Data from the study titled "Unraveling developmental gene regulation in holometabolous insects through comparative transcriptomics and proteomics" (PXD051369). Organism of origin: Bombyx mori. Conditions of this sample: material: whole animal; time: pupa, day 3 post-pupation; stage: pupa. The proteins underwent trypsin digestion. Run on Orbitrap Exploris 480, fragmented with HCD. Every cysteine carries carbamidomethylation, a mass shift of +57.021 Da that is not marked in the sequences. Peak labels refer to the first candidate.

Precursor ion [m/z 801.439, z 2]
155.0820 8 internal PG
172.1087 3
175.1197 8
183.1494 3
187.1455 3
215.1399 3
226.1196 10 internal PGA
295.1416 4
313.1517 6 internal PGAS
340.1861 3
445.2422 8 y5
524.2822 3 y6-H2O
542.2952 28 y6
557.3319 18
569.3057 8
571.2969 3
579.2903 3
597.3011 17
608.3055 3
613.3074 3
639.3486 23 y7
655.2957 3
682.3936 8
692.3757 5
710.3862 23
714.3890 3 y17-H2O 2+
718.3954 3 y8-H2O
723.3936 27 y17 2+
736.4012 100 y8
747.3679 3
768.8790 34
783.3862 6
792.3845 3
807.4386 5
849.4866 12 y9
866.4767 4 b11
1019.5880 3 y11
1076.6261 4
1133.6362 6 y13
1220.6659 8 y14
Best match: GVPGASGGGLLPPPPGGSK - high, 99%
Modified residues: none; Elemental formula: C71H116N20O22; Matched intensity: 59%; Bond coverage: 9 of 18; Source protein: NECAP PHear domain-containing protein (A0A8R2LX44); Location: 171-189; Species: Bombyx mori; Neutral mass: 1600.863 Da